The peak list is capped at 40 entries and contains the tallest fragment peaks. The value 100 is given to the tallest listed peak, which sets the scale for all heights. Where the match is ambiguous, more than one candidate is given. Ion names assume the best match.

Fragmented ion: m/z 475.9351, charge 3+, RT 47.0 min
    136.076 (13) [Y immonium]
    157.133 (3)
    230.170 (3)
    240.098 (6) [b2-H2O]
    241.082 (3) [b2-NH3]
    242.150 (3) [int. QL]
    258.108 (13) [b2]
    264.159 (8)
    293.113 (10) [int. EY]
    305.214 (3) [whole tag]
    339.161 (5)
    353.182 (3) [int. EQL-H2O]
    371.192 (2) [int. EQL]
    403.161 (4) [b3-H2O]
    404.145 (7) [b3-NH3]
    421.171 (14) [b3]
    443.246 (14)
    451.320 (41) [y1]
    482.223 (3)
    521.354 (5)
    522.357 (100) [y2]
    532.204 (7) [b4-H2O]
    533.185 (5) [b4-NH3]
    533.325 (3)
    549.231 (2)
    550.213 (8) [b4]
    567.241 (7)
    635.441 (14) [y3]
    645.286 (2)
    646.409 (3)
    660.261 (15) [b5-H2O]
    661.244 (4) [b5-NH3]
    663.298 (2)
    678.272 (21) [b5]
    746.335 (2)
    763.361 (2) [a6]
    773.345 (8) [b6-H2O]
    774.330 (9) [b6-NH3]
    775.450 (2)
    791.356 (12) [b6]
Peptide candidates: {"QEYEQLIAK(tmtpro)": "99%"}
Modifications: a TMTpro tag on K9; Precursor mass error: -0.1 ppm; Backbone bonds with an ion: 7 of 8; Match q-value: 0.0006; Protein's organism: Homo sapiens; Measured neutral mass: 1424.783 Da

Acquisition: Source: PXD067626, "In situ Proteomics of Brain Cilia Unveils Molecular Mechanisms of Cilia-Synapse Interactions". In terms of species, the sample is from Mus musculus. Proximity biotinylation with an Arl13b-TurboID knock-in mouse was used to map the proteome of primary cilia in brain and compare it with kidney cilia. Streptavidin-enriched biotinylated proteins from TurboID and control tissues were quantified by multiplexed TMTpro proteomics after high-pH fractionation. Sample details: extract: streptavidin-enriched biotinylated proteins; fraction: fraction 2. The digesting enzyme was trypsin. Fragmentation was done with HCD.